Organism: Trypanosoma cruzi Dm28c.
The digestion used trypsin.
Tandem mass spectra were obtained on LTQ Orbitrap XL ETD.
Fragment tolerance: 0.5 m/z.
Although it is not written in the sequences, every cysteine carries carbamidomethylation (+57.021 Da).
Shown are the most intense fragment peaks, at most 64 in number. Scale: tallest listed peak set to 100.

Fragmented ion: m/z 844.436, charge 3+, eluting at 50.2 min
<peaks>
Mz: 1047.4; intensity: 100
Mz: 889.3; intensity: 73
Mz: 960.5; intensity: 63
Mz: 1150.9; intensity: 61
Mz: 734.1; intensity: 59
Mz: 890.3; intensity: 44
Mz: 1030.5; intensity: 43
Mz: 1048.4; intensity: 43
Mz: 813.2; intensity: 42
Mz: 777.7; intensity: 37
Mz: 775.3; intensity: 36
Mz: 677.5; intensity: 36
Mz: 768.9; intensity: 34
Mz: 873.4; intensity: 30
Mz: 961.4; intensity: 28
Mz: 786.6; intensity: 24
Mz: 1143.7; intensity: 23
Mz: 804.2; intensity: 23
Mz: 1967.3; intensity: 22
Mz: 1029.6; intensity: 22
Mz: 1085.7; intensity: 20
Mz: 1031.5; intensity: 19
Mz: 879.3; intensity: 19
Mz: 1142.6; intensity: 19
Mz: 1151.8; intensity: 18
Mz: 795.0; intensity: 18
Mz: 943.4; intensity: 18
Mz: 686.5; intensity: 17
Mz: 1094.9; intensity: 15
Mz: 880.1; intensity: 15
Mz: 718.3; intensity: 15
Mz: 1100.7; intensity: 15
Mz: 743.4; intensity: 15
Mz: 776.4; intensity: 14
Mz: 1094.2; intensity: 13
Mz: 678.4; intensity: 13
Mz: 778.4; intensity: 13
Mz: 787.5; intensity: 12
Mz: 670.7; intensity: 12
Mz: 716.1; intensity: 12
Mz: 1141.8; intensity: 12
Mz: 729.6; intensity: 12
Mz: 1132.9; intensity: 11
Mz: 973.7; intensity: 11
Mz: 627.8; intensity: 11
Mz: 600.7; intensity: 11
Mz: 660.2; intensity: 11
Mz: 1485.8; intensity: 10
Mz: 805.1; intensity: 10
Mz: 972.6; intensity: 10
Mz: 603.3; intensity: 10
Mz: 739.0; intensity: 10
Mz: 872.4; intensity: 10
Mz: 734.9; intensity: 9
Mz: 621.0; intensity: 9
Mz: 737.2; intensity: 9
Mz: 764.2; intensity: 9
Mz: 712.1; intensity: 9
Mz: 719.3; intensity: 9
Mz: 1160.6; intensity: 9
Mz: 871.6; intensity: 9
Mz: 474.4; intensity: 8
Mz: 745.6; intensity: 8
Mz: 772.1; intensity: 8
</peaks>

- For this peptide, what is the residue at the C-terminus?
  R, that is, arginine.

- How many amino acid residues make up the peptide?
  24 amino acid residues.

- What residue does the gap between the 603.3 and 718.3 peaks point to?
  Peak-to-peak difference 115.0; matches aspartate (D), residue mass 115.0.

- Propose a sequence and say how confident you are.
  KVTSTENIVQVATISANGDEELGR (confidence 99%)

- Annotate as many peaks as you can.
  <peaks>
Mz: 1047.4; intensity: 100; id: y10
Mz: 889.3; intensity: 73; id: y8
Mz: 960.5; intensity: 63; id: y9
Mz: 1150.9; intensity: 61; id: b22 2+
Mz: 734.1; intensity: 59; id: b14-H2O 2+
Mz: 890.3; intensity: 44; id: y8 iso1
Mz: 1030.5; intensity: 43; id: unknown
Mz: 1048.4; intensity: 43; id: y10 iso1
Mz: 813.2; intensity: 42; id: b16-H2O 2+
Mz: 777.7; intensity: 37; id: unknown
Mz: 775.3; intensity: 36; id: y7
Mz: 677.5; intensity: 36; id: b13-H2O 2+
Mz: 768.9; intensity: 34; id: unknown
Mz: 873.4; intensity: 30; id: b8
Mz: 961.4; intensity: 28; id: y9 iso1
Mz: 786.6; intensity: 24; id: b15 2+
Mz: 1143.7; intensity: 23; id: y22-H2O 2+
Mz: 804.2; intensity: 23; id: unknown
Mz: 1967.3; intensity: 22; id: unknown
Mz: 1029.6; intensity: 22; id: b20 2+
Mz: 1085.7; intensity: 20; id: unknown
Mz: 1031.5; intensity: 19; id: unknown
Mz: 879.3; intensity: 19; id: b17 2+
Mz: 1142.6; intensity: 19; id: unknown
Mz: 1151.8; intensity: 18; id: unknown
Mz: 795.0; intensity: 18; id: unknown
Mz: 943.4; intensity: 18; id: y18 2+
Mz: 686.5; intensity: 17; id: b13 2+
Mz: 1094.9; intensity: 15; id: unknown
Mz: 880.1; intensity: 15; id: unknown
Mz: 718.3; intensity: 15; id: y6
Mz: 1100.7; intensity: 15; id: b10
Mz: 743.4; intensity: 15; id: unknown
Mz: 776.4; intensity: 14; id: y7 iso1
Mz: 1094.2; intensity: 13; id: b21 2+
Mz: 678.4; intensity: 13; id: unknown
Mz: 778.4; intensity: 13; id: unknown
Mz: 787.5; intensity: 12; id: unknown
Mz: 670.7; intensity: 12; id: unknown
Mz: 716.1; intensity: 12; id: y14 2+
Mz: 1141.8; intensity: 12; id: unknown
Mz: 729.6; intensity: 12; id: unknown
Mz: 1132.9; intensity: 11; id: unknown
Mz: 973.7; intensity: 11; id: unknown
Mz: 627.8; intensity: 11; id: unknown
Mz: 600.7; intensity: 11; id: unknown
Mz: 660.2; intensity: 11; id: unknown
Mz: 1485.8; intensity: 10; id: unknown
Mz: 805.1; intensity: 10; id: unknown
Mz: 972.6; intensity: 10; id: b9
Mz: 603.3; intensity: 10; id: y5
Mz: 739.0; intensity: 10; id: unknown
Mz: 872.4; intensity: 10; id: y8-NH3
Mz: 734.9; intensity: 9; id: unknown
Mz: 621.0; intensity: 9; id: unknown
Mz: 737.2; intensity: 9; id: unknown
Mz: 764.2; intensity: 9; id: unknown
Mz: 712.1; intensity: 9; id: unknown
Mz: 719.3; intensity: 9; id: y6 iso1
Mz: 1160.6; intensity: 9; id: y11
Mz: 871.6; intensity: 9; id: unknown
Mz: 474.4; intensity: 8; id: unknown
Mz: 745.6; intensity: 8; id: unknown
Mz: 772.1; intensity: 8; id: unknown
</peaks>